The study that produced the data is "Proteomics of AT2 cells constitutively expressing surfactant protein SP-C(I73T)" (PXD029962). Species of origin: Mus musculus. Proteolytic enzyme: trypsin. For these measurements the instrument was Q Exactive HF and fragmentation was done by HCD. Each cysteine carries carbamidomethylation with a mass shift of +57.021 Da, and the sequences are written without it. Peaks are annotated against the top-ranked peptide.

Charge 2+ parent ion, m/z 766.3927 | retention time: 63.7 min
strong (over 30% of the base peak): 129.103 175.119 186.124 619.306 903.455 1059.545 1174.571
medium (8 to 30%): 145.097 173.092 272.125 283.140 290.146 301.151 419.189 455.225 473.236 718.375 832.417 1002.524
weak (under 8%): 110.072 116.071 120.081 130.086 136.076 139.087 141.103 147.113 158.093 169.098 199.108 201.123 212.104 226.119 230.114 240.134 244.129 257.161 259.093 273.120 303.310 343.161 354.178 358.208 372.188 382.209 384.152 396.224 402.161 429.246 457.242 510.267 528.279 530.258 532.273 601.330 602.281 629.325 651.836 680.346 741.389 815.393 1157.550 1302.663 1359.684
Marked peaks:
y1+ +R: 175.12
y2+ +D: 290.15
y3+ +E: 419.19
y4+ +I: 532.27
y5+ +S: 619.31
y6+ +V: 718.38
y7+ +N: 832.42
y8+ +A: 903.46
y9+ +V: 1002.52
y10+ +G: 1059.55
y11+ +D: 1174.57
y12+ +K: 1302.66
y12++: 651.84
y13+ +G: 1359.68
y13++: 680.35
b2+ +TA: 173.09
b3+ +G: 230.11
b4+ +K: 358.21
b5+ +D: 473.24
b6+ +G: 530.26
b7+ +V: 629.33
b10++ +ANV: 457.24
y1-NH3+: 158.09
y2-NH3+: 273.12
y3-NH3+: 402.16
y5-NH3+: 602.28
y7-NH3+: 815.39
y11-NH3+: 1157.55
b3-H2O+: 212.10
b5-H2O+: 455.23
a2+: 145.10
a7+: 601.33
int. GK: 186.12
int. SI: 201.12
int. KD: 244.13
int. AGK: 257.16
int. DGV: 272.13
int. GKD: 301.15
int. DGVA: 343.16
int. AGKD: 372.19
Candidate: TAGKDGVANVSIEDR
Match confidence: 0.99
Competing matches: none close
Precursor mass error: +4.6 ppm | Matched intensity: 77% | Bond coverage: 13 of 14 | Protein: Superoxide dismutase [Cu-Zn] (Sod1, P08228) | Species: Mus musculus | Precursor neutral mass: 1530.771 Da | Specificity: one end was not made by the enzyme | Order not shown by the fragments: T1-A2